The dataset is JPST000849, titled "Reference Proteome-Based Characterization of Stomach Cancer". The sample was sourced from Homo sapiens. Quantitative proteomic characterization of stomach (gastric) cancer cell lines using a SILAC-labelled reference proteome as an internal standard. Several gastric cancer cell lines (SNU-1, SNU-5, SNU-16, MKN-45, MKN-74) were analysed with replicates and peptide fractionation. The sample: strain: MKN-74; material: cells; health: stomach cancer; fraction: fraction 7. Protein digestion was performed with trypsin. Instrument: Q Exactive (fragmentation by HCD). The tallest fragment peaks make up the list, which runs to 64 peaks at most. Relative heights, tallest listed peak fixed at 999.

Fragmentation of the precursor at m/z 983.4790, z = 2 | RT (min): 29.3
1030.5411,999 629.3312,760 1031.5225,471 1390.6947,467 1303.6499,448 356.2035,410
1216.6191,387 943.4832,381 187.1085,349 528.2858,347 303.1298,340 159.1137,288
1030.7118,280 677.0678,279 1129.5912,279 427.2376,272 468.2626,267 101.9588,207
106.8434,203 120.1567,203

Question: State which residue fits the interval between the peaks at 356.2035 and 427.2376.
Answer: The gap is 71.0341, which matches alanine (A), residue mass 71.0371.

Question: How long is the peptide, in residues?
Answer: 21 residues in total.

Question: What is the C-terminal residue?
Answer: Lysine (K)

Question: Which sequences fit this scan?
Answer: SVSSQSSSSVSSQVTTAGSGK(+8) (prob. 0.99)

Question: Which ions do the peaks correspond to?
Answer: {"a_2": 159.11, "b_2": 187.11, "internal SSQ": 303.13, "y_4": 356.20, "y_5": 427.24, "y_6": 528.29, "y_7": 629.33, "y_10": 943.48, "y_11": 1030.54, "y_12": 1129.59, "y_13": 1216.62, "y_14": 1303.65, "y_15": 1390.69}